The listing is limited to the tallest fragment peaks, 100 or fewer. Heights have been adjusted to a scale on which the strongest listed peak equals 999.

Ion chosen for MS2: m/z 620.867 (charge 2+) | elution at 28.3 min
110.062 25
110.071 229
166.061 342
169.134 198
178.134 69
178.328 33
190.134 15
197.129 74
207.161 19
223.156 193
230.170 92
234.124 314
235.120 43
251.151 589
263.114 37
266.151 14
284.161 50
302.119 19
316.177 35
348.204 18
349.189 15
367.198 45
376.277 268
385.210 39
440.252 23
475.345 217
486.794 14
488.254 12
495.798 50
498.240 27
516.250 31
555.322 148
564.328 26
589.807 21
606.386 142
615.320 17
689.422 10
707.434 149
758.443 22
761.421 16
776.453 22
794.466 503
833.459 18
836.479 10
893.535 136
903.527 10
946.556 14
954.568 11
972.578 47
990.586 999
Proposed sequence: IHPVSTMVK[TMT6plex], confident
Formula: C53[13C]4H98N13[15N]O14S
Calculated monoisotopic mass: 1239.7212 Da
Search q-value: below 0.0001
Protein: L-lactate dehydrogenase B chain (LDHB, P07195)
Location: 271-279
Order taken from the database: none
What each peak is: 110.071 (Imm-H); 169.134 (int. PV-28); 197.129 (int. PV); 223.156 (a2); 230.170 (whole tag); 235.120 (int. HP); 251.151 (b2); 266.151 (int. PVS-18); 284.161 (int. PVS); 348.204 (b3); 376.277 (y1); 385.210 (int. PVST); 475.345 (y2); 486.794 (y7-18(2+)); 495.798 (y7(2+)); 516.250 (int. PVSTM); 555.322 (y8-18(2+)); 564.328 (y8(2+)); 606.386 (y3); 615.320 (int. PVSTMV); 689.422 (y4-18); 707.434 (y4); 776.453 (y5-18); 794.466 (y5); 893.535 (y6); 972.578 (y7-18); 990.586 (y7)

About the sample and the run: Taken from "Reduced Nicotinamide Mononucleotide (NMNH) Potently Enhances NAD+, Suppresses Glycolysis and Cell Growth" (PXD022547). Organism(s): Homo sapiens. Sample conditions: material: cultured cells. Proteins were cut into peptides with trypsin. Acquisition details: instrument Orbitrap Fusion Lumos, fragmentation HCD.